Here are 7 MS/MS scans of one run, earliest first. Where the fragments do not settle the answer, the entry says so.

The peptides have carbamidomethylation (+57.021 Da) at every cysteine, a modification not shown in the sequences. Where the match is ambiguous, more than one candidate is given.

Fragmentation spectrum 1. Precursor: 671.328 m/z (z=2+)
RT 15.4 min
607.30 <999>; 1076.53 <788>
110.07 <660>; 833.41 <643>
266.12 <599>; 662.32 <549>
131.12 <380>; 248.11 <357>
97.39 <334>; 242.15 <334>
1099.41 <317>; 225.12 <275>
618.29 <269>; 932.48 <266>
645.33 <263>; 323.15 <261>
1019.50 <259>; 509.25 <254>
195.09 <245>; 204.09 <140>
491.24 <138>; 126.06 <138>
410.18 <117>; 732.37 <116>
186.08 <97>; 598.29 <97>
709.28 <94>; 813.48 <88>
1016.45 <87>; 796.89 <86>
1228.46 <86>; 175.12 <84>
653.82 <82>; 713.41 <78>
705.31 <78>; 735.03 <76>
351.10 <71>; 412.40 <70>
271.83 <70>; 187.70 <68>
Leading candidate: AGHGSVTSP(+15.99)QTQR, probability 70%
Peak assignments: [(175.12, "y1+ +R"), (645.33, "y5+"), (732.37, "y6+ +S"), (833.41, "y7+ +T"), (932.48, "y8+ +V"), (1019.50, "y9+ +S"), (1076.53, "y10+ +G"), (607.30, "y11++ +H"), (266.12, "b3+ +AGH"), (323.15, "b4+ +G"), (410.18, "b5+ +S"), (509.25, "b6+ +V"), (598.29, "y11-H2O++"), (248.11, "b3-H2O+"), (491.24, "b6-H2O+"), (662.32, "precursor-H2O++"), (195.09, "internal GH"), (110.07, "Imm-H")]

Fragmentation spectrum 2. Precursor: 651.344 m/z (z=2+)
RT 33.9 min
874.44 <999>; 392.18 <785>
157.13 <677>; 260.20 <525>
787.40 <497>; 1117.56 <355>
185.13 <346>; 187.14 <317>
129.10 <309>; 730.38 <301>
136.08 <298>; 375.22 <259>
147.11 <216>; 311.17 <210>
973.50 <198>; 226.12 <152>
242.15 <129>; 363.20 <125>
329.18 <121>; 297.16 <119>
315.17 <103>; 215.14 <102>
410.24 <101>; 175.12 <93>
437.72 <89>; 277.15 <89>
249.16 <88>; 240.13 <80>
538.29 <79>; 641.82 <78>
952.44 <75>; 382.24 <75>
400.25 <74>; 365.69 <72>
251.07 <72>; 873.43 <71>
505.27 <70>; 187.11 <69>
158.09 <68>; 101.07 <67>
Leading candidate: AIGSVSGPNGVTSR, probability 75%
Peak assignments: [(175.12, "y1+ +R"), (363.20, "y3+ +TS"), (730.38, "y7+"), (365.69, "y7++"), (787.40, "y8+ +G"), (874.44, "y9+ +S"), (437.72, "y9++"), (973.50, "y10+ +V"), (1117.56, "y12+ +GS"), (185.13, "b2+ +AI"), (242.15, "b3+ +G"), (329.18, "b4+ +S"), (158.09, "y1-NH3+"), (311.17, "b4-H2O+"), (410.24, "b5-H2O+"), (157.13, "a2+"), (187.11, "internal SV")]

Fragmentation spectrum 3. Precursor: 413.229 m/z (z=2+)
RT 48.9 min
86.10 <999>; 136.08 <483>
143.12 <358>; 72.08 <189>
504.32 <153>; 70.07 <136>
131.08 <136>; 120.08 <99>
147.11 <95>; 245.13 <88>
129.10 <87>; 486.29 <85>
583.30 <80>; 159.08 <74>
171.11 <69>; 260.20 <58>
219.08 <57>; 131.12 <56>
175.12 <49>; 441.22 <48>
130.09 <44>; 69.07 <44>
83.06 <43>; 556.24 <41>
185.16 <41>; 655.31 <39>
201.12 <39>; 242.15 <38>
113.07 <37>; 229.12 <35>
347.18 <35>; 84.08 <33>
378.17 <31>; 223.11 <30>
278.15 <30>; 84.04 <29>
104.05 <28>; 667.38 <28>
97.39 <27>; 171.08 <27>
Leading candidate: ASYPFIK, probability 30% or ASYPFLK, probability 30%
Leucine and isoleucine cannot be told apart here.
Peak assignments (top candidate): [(147.11, "y1+ +K"), (260.20, "y2+ +I"), (504.32, "y4+ +PF"), (667.38, "y5+ +Y"), (159.08, "b2+ +AS"), (129.10, "y1-H2O+"), (130.09, "y1-NH3+"), (131.08, "a2+"), (245.13, "internal PF"), (70.07, "Imm-P"), (84.08, "Imm-K-NH3"), (86.10, "Imm-L/I"), (120.08, "Imm-F"), (136.08, "Imm-Y")]

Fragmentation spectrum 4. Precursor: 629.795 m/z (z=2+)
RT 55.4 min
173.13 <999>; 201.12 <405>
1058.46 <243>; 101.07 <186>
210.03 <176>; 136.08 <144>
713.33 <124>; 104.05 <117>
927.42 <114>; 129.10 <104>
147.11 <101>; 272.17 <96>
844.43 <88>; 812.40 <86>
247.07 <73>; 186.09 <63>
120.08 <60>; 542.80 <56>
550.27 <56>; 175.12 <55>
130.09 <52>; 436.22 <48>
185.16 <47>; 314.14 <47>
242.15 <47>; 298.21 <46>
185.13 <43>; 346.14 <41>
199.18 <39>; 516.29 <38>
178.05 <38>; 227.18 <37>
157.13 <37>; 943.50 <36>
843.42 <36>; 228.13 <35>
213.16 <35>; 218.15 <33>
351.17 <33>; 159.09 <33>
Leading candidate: TVMDVYNSMAK, probability 99%
Modified residues: none | Peptide ends: one end was not made by the enzyme | Order not shown by the fragments: T1-V2, S8-M9
Peak assignments: [(147.11, "y1+ +K"), (218.15, "y2+ +A"), (436.22, "y4+ +SM"), (550.27, "y5+ +N"), (713.33, "y6+ +Y"), (812.40, "y7+ +V"), (927.42, "y8+ +D"), (1058.46, "y9+ +M"), (201.12, "b2+ +TV"), (129.10, "y1-H2O+"), (130.09, "y1-NH3+"), (173.13, "a2+"), (247.07, "internal MD"), (346.14, "internal VMD"), (104.05, "Imm-M"), (136.08, "Imm-Y")]

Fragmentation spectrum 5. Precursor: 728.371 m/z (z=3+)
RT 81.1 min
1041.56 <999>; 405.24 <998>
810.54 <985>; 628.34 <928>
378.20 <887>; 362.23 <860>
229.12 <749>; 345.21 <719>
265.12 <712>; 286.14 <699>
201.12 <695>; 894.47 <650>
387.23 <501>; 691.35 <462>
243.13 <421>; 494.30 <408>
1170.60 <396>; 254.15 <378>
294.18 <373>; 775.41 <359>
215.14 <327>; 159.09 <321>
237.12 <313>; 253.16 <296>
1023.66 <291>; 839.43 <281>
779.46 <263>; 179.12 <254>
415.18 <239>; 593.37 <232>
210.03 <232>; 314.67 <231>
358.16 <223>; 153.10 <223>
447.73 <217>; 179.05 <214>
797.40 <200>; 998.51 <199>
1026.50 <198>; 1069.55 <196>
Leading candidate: no confident match

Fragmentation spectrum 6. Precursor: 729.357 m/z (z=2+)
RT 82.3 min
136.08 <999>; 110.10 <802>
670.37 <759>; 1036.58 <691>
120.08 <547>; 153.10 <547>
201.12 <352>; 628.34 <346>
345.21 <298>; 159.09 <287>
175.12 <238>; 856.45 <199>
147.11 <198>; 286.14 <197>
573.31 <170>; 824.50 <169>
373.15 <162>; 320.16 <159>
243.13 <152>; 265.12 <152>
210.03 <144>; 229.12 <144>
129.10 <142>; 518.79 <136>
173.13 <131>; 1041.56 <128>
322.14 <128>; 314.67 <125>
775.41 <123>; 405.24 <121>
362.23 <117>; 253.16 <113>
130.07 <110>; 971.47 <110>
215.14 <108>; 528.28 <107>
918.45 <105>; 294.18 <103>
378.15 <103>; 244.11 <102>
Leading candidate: WGELDWPPPFGR via the M+1 peak, probability 99%
Modified residues: none | Order not shown by the fragments: W1-G2, P8-G11
Peak assignments: [(175.12, "y1+ +R"), (573.31, "y5+"), (670.37, "y6+ +P"), (856.45, "y7+ +W"), (971.47, "y8+ +D"), (244.11, "b2+ +WG"), (373.15, "b3+ +E"), (120.08, "Imm-F"), (159.09, "Imm-W")]

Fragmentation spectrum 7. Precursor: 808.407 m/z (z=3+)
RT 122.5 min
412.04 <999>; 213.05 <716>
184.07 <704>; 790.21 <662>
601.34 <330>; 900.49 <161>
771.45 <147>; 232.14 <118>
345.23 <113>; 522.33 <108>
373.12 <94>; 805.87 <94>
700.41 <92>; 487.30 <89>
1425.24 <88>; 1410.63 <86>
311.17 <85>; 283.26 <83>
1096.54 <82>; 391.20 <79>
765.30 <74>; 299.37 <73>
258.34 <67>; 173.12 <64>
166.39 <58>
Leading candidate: AIGSVDSKGVTSAADYEAVNAALGR via the M+1 peak, probability 90%
Modified residues: none | Order not shown by the fragments: A1-Y16, G24-R25
Peak assignments: [(232.14, "y2+ +GR"), (345.23, "y3+ +L"), (173.12, "y3++"), (487.30, "y5+ +AA"), (601.34, "y6+ +N"), (700.41, "y7+ +V"), (771.45, "y8+ +A"), (900.49, "y9+ +E"), (311.17, "b4-H2O+")]

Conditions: Digestion was done with trypsin. Precursors were fragmented using HCD; instrument: Q Exactive.